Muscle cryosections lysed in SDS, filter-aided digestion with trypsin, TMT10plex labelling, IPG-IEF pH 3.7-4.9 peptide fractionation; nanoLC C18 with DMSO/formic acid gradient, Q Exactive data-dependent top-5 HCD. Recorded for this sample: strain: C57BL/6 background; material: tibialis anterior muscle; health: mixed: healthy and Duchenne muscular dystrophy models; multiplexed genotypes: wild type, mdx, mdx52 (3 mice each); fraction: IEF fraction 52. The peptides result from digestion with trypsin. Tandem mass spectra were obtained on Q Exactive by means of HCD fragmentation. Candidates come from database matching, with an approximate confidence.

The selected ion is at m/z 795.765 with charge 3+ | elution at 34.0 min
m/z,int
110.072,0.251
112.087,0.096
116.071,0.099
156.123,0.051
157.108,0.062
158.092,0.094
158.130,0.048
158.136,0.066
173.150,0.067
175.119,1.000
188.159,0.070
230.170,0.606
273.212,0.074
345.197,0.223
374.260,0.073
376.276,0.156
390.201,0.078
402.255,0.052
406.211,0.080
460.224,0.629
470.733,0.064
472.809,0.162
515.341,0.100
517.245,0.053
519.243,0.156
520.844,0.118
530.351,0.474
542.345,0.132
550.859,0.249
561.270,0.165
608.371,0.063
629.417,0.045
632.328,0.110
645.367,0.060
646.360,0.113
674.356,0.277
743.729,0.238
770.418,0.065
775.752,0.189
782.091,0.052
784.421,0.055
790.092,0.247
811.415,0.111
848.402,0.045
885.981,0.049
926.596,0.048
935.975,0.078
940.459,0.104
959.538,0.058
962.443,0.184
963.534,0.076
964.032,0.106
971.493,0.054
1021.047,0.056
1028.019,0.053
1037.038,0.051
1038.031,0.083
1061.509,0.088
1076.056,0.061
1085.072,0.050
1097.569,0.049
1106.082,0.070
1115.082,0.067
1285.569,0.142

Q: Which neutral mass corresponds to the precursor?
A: Evaluating 3 × (m/z − 1.00728) gives 2384.273 Da.

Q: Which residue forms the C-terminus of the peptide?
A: Arginine (R).

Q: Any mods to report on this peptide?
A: Yes, it is modified: a TMT 6/10/11-plex tag on the N-terminus and a TMT 6/10/11-plex tag on K11.

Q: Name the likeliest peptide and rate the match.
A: (+229.16)-DDTLHETEDVK(+229.16)EAIRR (confidence 99%)

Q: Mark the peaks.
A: immonium H (110.072), immonium R-NH3 (112.087), y1-H2O (157.108), y1-NH3 (158.092), y1 (175.119), cleaved tag (230.170), b1 (345.197), b5++ (406.211), b2 (460.224), b6++ (470.733), y4 (515.341), y7-NH3++ (542.345), y7++ (550.859), b3 (561.270), y8++ (608.371), a4 (646.360), b4 (674.356), prec-NH3+++ (790.092), b5 (811.415), b12++ (935.975), b6 (940.459), y14++ (963.534), y14++ isotope (964.032), b13++ (971.493), y15++ (1021.047), b15-NH3++ (1097.569), b15++ (1106.082), b9 (1285.569)

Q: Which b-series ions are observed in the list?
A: b1, b2, b3, b4, b5, b6, b9, b12, b13 and b15.

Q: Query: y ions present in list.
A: y1, y4, y7, y8, y14 and y15.